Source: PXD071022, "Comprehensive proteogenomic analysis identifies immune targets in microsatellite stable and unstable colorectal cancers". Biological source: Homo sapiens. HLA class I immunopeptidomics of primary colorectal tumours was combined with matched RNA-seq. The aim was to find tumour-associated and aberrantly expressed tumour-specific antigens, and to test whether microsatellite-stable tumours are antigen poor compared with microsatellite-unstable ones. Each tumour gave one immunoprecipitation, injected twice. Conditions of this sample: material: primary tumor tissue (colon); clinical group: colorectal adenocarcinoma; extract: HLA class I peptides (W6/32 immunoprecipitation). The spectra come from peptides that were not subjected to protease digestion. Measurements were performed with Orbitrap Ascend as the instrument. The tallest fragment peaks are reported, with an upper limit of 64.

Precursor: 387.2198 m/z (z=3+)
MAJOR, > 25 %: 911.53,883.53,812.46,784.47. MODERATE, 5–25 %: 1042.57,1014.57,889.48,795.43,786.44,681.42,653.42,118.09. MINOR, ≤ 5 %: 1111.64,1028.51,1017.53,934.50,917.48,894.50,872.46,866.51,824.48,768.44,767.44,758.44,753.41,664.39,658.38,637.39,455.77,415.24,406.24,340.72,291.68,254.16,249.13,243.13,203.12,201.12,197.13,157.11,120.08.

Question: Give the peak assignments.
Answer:
y1 +V	118.09
y2 +M	249.13
b2 +RP	254.16
b5++ +RAT	291.68
b6 +V	681.42
b7 +M	812.46
b8 +V	911.53
b9 +M	1042.57
b6-NH3	664.39
b7-NH3	795.43
b8-NH3	894.50
a6	653.42
a7	784.47
a8	883.53
a9	1014.57
internal TV	201.12

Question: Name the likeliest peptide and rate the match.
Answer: RPRATVMVMV
P(correct): 0.99

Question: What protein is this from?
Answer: Renin receptor (ATP6AP2, O75787), residues 71 to 80.

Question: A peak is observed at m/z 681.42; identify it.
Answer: m/z 681.42 corresponds to b6, i.e. the first 6 residues (RPRATV), charge 1+.